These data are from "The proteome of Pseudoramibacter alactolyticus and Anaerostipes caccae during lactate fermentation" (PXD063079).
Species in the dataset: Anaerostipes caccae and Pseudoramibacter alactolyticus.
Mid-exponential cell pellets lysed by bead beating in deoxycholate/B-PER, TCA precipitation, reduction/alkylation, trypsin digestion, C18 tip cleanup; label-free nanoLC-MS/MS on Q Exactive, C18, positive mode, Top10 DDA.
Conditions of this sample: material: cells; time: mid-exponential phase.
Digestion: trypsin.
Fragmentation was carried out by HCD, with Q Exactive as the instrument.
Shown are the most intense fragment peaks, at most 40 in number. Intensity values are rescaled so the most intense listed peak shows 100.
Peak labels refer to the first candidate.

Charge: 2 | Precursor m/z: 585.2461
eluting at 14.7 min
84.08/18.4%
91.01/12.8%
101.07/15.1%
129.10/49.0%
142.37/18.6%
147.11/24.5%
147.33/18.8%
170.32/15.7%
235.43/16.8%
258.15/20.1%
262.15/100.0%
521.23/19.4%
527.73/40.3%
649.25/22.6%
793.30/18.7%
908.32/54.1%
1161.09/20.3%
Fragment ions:
y2: 262.15
y5: 521.23
y9^2: 527.73
b5: 649.25
b7: 793.30
b8: 908.32
Top candidate: DDRFDGSDSR
Conf.: very likely, 90%
Formula: C45H68N16O21
Bond coverage: 4 of 9
Source protein: Electron transfer flavoprotein small subunit (etfB, B0MCQ5)
Position in protein: 86-95
Taxon: Anaerostipes caccae
Precursor neutral mass: 1168.478 Da
Order taken from the database: D2-D5, G6-S7, S9-R10